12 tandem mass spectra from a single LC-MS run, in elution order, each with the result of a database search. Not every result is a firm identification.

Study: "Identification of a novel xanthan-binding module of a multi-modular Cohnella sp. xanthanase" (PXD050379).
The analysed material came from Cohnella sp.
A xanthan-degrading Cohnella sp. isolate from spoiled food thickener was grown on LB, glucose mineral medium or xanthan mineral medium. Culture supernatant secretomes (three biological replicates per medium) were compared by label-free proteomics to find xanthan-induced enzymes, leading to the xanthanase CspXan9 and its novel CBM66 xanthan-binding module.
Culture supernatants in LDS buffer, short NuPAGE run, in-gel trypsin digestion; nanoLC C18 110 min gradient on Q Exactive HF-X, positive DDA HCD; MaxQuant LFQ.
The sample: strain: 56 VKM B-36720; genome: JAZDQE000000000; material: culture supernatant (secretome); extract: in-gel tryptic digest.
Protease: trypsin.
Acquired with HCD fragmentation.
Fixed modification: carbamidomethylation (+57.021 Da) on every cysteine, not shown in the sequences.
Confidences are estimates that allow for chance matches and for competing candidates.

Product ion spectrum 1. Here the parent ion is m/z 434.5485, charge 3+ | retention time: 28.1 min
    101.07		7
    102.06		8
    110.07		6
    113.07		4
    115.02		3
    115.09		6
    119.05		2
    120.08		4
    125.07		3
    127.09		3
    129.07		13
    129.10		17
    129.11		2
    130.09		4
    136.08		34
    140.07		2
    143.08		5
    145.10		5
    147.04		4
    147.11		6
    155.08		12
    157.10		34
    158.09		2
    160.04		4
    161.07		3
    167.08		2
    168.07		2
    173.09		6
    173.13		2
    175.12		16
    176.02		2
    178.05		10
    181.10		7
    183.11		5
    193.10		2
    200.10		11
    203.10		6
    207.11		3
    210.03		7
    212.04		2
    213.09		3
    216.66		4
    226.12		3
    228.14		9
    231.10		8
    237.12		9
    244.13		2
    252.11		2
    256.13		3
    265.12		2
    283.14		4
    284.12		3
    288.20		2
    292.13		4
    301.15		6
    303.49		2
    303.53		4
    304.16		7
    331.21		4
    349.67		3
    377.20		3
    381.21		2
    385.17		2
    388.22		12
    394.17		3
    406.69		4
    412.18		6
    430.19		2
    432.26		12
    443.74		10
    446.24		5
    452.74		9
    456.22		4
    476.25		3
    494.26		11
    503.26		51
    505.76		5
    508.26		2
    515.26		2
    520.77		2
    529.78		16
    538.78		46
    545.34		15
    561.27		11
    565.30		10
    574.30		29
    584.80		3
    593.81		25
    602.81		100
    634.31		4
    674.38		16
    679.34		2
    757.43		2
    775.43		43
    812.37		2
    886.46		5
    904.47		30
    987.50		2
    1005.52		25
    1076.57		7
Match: YQVVNHN[+0.9840]DVGR (prob. 90%)
Fragment ions:
175.12 → y1
331.21 → y3
446.24 → y4
561.27 → y5
349.67 → y6^2
812.37 → y7
406.69 → y7^2
456.22 → y8^2
505.76 → y9^2
292.13 → b2
158.09 → y1-NH3
101.07 → Q immonium
110.07 → H immonium
129.11 → R immonium
136.08 → Y immonium

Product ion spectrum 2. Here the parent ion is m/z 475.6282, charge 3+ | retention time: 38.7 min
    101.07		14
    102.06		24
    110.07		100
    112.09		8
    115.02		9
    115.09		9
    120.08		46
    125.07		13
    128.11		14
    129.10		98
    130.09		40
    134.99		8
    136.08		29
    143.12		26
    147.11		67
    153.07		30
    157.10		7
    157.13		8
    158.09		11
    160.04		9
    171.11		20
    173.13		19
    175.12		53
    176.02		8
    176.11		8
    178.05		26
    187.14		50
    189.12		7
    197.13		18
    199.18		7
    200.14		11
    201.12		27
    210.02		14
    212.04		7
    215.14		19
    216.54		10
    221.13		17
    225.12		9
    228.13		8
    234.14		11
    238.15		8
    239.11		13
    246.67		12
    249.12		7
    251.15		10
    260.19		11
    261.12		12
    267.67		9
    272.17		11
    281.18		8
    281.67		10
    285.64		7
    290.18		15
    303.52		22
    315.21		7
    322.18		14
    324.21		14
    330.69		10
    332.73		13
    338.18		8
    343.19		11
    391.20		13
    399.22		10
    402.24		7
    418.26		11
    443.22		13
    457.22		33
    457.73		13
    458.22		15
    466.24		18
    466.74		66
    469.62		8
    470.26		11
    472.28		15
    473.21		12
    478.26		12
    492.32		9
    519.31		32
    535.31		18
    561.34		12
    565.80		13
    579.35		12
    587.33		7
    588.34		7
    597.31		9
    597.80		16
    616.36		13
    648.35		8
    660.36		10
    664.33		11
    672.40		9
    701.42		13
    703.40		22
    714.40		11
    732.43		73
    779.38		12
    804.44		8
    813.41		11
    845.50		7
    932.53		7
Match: KLLHSIGGVTGTLK picked at isotope +1 (prob. 99%)
Fragment ions:
147.11 → y1
260.19 → y2
418.26 → y4
519.31 → y5
732.43 → y8
845.50 → y9
932.53 → y10
535.31 → y11^2
492.32 → b4
246.67 → b4^2
579.35 → b5
290.18 → b5^2
129.10 → y1-H2O
130.09 → y1-NH3
201.12 → y4-NH3^2
251.15 → y5-H2O^2
714.40 → y8-H2O
238.15 → b4-NH3^2
561.34 → b5-H2O
281.18 → b5-H2O^2
281.67 → b5-NH3^2
469.62 → prec-NH3^3
228.13 → internal-IGG
338.18 → internal-LHS
110.07 → H immonium

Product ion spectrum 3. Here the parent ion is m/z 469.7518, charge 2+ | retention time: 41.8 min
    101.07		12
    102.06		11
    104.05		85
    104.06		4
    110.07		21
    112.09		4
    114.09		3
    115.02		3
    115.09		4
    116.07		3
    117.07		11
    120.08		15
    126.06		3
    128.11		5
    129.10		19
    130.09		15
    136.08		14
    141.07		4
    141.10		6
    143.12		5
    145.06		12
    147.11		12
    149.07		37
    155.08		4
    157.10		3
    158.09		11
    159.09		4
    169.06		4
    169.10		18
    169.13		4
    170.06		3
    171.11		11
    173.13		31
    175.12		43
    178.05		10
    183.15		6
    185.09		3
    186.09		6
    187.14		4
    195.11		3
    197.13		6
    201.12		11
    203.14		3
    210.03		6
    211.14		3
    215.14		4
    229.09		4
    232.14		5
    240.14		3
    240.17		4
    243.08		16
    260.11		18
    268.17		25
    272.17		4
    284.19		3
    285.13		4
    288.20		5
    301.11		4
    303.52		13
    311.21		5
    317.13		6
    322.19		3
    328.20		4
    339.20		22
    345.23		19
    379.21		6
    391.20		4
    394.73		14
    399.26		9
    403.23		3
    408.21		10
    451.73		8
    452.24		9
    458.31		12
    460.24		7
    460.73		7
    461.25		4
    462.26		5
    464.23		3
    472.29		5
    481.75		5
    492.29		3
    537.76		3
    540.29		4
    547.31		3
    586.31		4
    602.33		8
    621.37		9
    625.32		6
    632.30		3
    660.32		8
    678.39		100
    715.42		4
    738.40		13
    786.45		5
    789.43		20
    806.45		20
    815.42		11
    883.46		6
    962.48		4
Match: MQGYIGIR picked at isotope +1 (prob. 99%)
Fragment ions:
175.12 → y1
288.20 → y2
345.23 → y3
458.31 → y4
621.37 → y5
678.39 → y6
806.45 → y7
260.11 → b2
317.13 → b3
158.09 → y1-NH3
328.20 → y3-NH3
789.43 → y7-NH3
243.08 → b2-NH3
632.30 → b6-H2O
460.24 → prec-H2O^2
460.73 → prec-NH3^2
391.20 → internal-GYIG
101.07 → Q immonium
104.05 → M immonium
112.09 → R-NH3 immonium
136.08 → Y immonium

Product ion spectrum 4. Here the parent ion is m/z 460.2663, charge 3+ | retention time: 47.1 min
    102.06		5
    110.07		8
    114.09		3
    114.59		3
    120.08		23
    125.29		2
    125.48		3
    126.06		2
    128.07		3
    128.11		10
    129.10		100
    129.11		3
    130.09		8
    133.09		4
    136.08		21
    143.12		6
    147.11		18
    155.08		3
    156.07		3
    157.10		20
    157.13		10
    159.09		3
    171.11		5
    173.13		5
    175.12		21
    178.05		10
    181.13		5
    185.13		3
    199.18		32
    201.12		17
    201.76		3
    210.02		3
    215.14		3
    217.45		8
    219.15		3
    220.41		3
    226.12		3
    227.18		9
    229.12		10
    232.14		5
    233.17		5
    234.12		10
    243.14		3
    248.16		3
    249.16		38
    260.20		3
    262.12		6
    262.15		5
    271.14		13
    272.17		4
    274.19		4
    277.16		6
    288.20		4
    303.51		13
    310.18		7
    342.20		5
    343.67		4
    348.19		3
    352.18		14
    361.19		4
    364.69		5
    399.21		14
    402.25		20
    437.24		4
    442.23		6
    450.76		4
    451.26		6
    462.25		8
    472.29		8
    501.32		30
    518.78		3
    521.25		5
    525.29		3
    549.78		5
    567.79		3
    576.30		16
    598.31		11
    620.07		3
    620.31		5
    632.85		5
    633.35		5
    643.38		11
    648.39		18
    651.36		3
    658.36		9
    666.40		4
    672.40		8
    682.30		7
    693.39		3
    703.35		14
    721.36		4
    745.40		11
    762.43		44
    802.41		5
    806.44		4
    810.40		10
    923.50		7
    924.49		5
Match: LIDILKNEEYK picked at isotope +1 (prob. 90%)
Fragment ions:
147.11 → y1
310.18 → y2
682.30 → y5
810.40 → y6
923.50 → y7
462.25 → y7^2
518.78 → y8^2
576.30 → y9^2
632.85 → y10^2
227.18 → b2
342.20 → b3
129.10 → y1-H2O
130.09 → y1-NH3
567.79 → y9-NH3^2
199.18 → a2
102.06 → E immonium
136.08 → Y immonium
633.35 → y10^2 M+1

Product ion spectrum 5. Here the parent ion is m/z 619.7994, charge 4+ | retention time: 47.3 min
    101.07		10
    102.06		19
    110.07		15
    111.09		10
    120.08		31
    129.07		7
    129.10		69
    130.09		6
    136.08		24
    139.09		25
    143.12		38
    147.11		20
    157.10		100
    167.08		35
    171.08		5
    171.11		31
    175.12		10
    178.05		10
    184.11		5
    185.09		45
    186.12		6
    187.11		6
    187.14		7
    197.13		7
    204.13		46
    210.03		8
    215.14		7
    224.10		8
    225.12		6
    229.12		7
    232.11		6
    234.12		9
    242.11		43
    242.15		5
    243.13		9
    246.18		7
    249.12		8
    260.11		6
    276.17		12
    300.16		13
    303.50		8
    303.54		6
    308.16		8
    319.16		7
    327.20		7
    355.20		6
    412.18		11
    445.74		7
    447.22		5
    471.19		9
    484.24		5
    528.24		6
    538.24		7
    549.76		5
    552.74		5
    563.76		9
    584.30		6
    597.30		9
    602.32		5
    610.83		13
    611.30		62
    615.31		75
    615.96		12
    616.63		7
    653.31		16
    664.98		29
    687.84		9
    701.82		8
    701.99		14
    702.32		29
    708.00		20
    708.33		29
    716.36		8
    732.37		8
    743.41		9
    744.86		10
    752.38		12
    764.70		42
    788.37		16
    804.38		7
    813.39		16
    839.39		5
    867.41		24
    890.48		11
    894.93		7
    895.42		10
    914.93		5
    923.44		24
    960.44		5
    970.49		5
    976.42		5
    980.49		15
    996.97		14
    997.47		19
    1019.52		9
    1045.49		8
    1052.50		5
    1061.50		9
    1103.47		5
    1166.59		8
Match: [+42.0106]-AAGLEFGYHNHAFEFKPAQDGK (prob. 70%)
Fragment ions:
147.11 → y1
204.13 → y2
319.16 → y3
447.22 → y4
615.31 → y6
308.16 → y6^2
743.41 → y7
890.48 → y8
445.74 → y8^2
1019.52 → y9
1166.59 → y10
687.84 → y12^2
744.86 → y13^2
813.39 → y14^2
894.93 → y15^2
923.44 → y16^2
615.96 → y16^3
996.97 → y17^2
664.98 → y17^3
1061.50 → y18^2
708.00 → y18^3
764.70 → y20^3
788.37 → y21^3
185.09 → b2
242.11 → b3
355.20 → b4
484.24 → b5
129.10 → y1-H2O
130.09 → y1-NH3
186.12 → y2-H2O
187.11 → y2-NH3
597.30 → y6-H2O
804.38 → y14-H2O^2
914.93 → y16-NH3^2
1052.50 → y18-H2O^2
167.08 → b2-H2O
224.10 → b3-H2O
157.10 → a2
327.20 → a4
129.07 → internal-AG
143.12 → internal-GL-CO
171.11 → internal-GL
215.14 → internal-LE-CO
225.12 → internal-LE-H2O
242.15 → internal-AGL
243.13 → internal-LE
276.17 → internal-FK
300.16 → internal-GLE
412.18 → internal-PAQD
101.07 → Q immonium
102.06 → E immonium
110.07 → H immonium
120.08 → F immonium
136.08 → Y immonium
708.33 → y18^3 M+1
997.47 → y17^2 M+1

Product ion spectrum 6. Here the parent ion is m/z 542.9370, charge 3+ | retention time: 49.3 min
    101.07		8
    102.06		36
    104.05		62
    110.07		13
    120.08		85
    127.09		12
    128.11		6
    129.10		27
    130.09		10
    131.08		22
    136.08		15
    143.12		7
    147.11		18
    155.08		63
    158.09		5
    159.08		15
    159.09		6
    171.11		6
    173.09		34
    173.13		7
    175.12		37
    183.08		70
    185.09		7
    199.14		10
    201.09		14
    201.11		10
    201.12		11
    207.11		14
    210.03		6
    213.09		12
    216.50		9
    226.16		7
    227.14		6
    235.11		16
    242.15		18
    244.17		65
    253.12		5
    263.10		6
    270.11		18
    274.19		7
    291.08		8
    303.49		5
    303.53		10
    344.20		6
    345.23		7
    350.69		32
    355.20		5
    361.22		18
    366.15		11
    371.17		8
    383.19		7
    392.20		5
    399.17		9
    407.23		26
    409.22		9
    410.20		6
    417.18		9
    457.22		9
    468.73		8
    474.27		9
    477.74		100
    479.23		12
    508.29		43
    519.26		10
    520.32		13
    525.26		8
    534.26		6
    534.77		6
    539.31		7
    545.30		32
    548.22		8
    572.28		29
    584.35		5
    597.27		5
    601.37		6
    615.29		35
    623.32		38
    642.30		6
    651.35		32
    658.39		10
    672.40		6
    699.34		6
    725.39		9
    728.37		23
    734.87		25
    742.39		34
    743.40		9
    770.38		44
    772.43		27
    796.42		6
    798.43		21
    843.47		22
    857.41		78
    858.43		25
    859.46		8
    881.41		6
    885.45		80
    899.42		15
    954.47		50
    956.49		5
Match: SAGRQN[+0.9840]LEFDFSVR (prob. 65%); or SAGRQ[+0.9840]NLEFDFSVR (prob. 30%)
The doubt is over which residue is modified.
Fragment ions (top candidate):
175.12 → y1
274.19 → y2
361.22 → y3
508.29 → y4
623.32 → y5
770.38 → y6
899.42 → y7
734.87 → y12^2
159.08 → b2
615.29 → b6
728.37 → b7
857.41 → b8
158.09 → y1-NH3
881.41 → y7-H2O
597.27 → b6-H2O
131.08 → a2
457.22 → internal-GRQN[+0.9840]
101.07 → Q immonium
102.06 → E immonium
120.08 → F immonium

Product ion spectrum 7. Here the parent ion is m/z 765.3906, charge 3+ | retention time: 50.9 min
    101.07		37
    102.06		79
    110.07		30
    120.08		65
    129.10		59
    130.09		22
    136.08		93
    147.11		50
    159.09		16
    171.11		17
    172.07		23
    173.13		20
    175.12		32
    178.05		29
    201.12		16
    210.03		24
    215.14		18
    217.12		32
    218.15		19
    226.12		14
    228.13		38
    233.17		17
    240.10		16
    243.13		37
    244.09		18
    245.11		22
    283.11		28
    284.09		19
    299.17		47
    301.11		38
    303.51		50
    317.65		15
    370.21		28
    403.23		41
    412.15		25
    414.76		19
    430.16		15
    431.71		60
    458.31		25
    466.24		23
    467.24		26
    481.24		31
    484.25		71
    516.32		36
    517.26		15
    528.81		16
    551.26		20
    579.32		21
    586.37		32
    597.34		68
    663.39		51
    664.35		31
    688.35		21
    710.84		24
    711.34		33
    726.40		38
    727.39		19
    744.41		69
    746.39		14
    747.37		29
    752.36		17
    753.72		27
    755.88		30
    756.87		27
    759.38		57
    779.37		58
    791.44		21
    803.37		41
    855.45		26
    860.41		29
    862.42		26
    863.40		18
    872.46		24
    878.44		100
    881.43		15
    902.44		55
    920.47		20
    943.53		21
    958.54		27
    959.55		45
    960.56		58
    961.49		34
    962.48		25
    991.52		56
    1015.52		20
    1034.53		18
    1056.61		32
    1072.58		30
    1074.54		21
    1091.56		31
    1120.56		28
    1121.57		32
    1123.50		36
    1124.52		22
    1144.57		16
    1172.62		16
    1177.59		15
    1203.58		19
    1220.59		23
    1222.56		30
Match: none found

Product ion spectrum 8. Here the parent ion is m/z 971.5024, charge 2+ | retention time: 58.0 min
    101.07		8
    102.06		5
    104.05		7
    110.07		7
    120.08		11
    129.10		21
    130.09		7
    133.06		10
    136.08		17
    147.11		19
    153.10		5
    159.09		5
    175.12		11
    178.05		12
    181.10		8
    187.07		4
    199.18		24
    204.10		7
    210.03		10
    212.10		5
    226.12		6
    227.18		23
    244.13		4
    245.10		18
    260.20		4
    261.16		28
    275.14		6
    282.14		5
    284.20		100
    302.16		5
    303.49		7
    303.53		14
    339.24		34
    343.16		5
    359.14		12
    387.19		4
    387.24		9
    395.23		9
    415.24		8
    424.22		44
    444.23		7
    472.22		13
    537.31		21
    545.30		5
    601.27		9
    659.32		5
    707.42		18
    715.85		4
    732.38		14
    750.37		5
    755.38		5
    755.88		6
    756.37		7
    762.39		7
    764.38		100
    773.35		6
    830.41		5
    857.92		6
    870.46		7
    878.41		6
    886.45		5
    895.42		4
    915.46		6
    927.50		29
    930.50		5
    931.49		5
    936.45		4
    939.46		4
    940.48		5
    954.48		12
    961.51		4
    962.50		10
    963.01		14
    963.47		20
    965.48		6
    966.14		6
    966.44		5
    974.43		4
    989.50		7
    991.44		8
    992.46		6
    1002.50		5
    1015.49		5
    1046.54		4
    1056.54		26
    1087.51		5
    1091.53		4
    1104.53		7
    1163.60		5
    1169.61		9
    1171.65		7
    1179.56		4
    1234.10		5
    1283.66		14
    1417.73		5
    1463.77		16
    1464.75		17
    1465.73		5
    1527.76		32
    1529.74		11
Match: no reliable match

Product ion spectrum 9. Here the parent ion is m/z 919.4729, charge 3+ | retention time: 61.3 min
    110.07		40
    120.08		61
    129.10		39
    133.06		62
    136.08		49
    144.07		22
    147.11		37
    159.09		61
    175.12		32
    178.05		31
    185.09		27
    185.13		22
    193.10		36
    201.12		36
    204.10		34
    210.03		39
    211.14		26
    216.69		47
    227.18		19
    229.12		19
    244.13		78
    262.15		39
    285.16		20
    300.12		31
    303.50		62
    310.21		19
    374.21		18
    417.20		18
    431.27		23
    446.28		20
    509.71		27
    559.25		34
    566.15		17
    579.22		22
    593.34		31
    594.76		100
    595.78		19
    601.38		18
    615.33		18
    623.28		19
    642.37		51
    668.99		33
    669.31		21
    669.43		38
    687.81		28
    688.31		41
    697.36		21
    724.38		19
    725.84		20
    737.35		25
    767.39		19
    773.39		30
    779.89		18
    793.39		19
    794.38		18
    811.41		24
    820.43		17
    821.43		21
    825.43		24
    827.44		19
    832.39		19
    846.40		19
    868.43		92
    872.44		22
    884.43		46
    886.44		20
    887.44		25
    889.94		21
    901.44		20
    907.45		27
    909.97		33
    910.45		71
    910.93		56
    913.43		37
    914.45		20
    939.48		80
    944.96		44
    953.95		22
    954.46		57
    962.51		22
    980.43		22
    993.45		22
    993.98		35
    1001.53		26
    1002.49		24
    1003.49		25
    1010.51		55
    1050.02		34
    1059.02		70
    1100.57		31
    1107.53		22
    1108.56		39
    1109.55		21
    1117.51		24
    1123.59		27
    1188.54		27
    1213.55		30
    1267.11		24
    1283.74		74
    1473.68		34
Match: HGAED[+14.0157]HEVEVAWVPGAFEIPLIAQK (prob. 15%); or HGAEDHEVE[+14.0157]VAWVPGAFEIPLIAQK (prob. 5%); or HGAE[+14.0157]DHEVEVAWVPGAFEIPLIAQK (prob. 5%); or HGAEDHE[+14.0157]VEVAWVPGAFEIPLIAQK (prob. 5%)
The doubt is over which residue is modified.
Fragment ions (top candidate):
147.11 → y1
669.43 → y6
1283.74 → y12
642.37 → y12^2
509.71 → b9^2
559.25 → b10^2
1188.54 → b11
594.76 → b11^2
687.81 → b12^2
1473.68 → b13
737.35 → b13^2
129.10 → y1-H2O
110.07 → H immonium
120.08 → F immonium
159.09 → W immonium
688.31 → b12^2 M+1

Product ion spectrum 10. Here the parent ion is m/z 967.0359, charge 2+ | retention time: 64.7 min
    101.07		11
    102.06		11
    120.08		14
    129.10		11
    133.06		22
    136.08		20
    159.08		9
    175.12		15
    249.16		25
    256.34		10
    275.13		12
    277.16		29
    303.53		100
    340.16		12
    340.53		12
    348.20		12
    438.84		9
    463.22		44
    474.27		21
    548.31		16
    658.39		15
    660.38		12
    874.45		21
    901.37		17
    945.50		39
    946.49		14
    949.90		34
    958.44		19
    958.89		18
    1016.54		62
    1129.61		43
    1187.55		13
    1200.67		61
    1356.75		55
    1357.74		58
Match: YLADIGIAVAATDALGIER picked at isotope +1 (prob. 99%)
Fragment ions:
175.12 → y1
474.27 → y4
658.39 → y6
874.45 → y8
945.50 → y9
1016.54 → y10
1356.75 → y14
277.16 → b2
348.20 → b3
463.22 → b4
249.16 → a2
102.06 → E immonium
136.08 → Y immonium

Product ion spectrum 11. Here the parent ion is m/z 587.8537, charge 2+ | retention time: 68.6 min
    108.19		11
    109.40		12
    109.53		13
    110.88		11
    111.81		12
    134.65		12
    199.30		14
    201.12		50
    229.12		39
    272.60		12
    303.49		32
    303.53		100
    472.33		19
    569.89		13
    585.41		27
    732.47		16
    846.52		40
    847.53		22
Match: DLVNFIAILR picked at isotope +1 (prob. 99%)
Fragment ions:
472.33 → y4
585.41 → y5
732.47 → y6
846.52 → y7
229.12 → b2
201.12 → a2

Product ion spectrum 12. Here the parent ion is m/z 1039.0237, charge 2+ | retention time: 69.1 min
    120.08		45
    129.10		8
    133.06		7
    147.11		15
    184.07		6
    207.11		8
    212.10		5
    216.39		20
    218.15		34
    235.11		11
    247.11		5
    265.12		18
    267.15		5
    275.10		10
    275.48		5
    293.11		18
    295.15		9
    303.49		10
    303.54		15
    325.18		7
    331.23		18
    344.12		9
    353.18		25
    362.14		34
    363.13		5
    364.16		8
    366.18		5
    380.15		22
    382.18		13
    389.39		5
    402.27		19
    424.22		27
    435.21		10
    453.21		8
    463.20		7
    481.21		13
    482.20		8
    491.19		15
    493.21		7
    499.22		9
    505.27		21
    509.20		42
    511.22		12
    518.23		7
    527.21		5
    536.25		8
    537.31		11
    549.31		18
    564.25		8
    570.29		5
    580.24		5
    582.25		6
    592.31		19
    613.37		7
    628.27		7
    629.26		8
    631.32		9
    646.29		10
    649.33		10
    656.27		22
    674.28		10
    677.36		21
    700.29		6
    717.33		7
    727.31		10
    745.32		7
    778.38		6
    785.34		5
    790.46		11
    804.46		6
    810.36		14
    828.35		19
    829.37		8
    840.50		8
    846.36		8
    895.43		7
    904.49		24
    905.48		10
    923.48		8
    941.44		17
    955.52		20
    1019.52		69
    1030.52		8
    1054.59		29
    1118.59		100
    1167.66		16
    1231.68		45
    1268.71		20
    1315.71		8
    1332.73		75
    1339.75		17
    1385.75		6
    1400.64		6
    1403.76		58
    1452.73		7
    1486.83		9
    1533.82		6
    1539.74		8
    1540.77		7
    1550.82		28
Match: unidentified